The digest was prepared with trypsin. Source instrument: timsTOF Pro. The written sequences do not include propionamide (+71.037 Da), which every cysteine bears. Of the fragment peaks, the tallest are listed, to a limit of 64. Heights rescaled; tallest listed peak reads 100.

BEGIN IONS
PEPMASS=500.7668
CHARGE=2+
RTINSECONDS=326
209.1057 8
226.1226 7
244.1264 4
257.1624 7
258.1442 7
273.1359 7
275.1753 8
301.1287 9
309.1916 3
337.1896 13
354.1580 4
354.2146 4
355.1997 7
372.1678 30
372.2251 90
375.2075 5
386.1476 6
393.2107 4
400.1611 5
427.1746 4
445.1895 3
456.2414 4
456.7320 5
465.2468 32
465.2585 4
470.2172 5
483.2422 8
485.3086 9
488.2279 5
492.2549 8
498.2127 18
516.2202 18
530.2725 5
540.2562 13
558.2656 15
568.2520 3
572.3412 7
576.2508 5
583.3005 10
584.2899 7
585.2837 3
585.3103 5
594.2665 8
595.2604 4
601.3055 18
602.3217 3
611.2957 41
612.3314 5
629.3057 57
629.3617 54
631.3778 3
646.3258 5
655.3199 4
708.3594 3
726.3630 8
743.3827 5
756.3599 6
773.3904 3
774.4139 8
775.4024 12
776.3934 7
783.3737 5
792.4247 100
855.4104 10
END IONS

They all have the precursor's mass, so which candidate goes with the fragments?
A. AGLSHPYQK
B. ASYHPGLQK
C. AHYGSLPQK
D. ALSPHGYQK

C, peptide AHYGSLPQK. Matching b and y ions: 3 for A, 3 for B, 12 for C and 3 for D.

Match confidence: 99%
Fragment assignments:
275.1753  y2
372.2251  y3
485.3086  y4
572.3412  y5
629.3617  y6
792.4247  y7
465.2468  y8^2
209.1057  b2
372.1678  b3
516.2202  b5
629.3057  b6
726.3630  b7
257.1624  y2-H2O
258.1442  y2-NH3
354.2146  y3-H2O
355.1997  y3-NH3
612.3314  y6-NH3
774.4139  y7-H2O
775.4024  y7-NH3
456.2414  y8-H2O^2
456.7320  y8-NH3^2
354.1580  b3-H2O
498.2127  b5-H2O
611.2957  b6-H2O
488.2279  a5
492.2549  precursor-NH3^2
273.1359  int. HY-CO
301.1287  int. HY